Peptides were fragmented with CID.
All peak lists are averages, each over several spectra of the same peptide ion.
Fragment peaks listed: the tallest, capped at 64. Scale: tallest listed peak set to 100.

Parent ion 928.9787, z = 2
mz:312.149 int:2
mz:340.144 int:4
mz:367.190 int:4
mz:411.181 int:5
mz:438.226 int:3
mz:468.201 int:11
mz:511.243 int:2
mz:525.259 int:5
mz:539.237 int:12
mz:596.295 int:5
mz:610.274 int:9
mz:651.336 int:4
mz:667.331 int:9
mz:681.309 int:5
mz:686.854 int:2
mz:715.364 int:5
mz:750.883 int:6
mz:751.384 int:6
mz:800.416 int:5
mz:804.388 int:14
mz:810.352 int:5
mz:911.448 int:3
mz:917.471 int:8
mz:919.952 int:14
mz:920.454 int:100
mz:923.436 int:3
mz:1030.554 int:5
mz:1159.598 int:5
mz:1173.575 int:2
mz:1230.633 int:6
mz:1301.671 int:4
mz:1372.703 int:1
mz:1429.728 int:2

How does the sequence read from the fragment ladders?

Precursor record: m/z 928.9787 | charge 2+ | neutral mass 1855.943 Da.

Start at 19.018 (water plus a proton) and follow the y series from the C-terminus:
y? 367.190: +348.172 = an unassigned stretch
y? 438.226: +71.036 = A
y? 525.259: +87.033 = S
y? 596.295: +71.036 = A
y? 667.331: +71.036 = A
y? 804.388: +137.057 = H
y? 917.471: +113.083 = L/I
y? 1030.554: +113.083 = L/I
y? 1159.598: +129.044 = E
y? 1230.633: +71.035 = A
y? 1301.671: +71.038 = A
y? 1372.703: +71.032 = A
y? 1429.728: +57.025 = G
Going from the last y ion to the whole peptide (MH+): 427.22 = an unassigned stretch

So far the sequence reads [gap 427.22]GAAAELLHAASA[gap 348.172], with masses in place of the unread parts. Read L as L or I.

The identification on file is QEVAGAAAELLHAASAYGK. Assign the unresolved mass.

- QEVA: calculated 427.207, observed 427.22
- YGK: calculated 348.180, observed 348.172
The whole peptide comes to 1855.943 Da, against 1855.943 measured.

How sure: confident
Marked peaks: 340.144 (b3-NH3); 367.190 (y3); 411.181 (b4-NH3); 438.226 (y4); 468.201 (b5-NH3); 525.259 (y5); 539.237 (b6-NH3); 596.295 (y6); 610.274 (b7-NH3); 651.336 (y13++); 667.331 (y7); 681.309 (b8-NH3); 686.854 (y14++); 715.364 (y15++); 750.883 (y16++); 751.384 (y16++ isotope); 800.416 (y17++); 804.388 (y8); 810.352 (b9-NH3); 917.471 (y9); 919.952 (p-H2O++); 920.454 (p-NH3++); 923.436 (b10-NH3); 1030.554 (y10); 1159.598 (y11); 1173.575 (b12-NH3); 1230.633 (y12); 1301.671 (y13); 1372.703 (y14); 1429.728 (y15)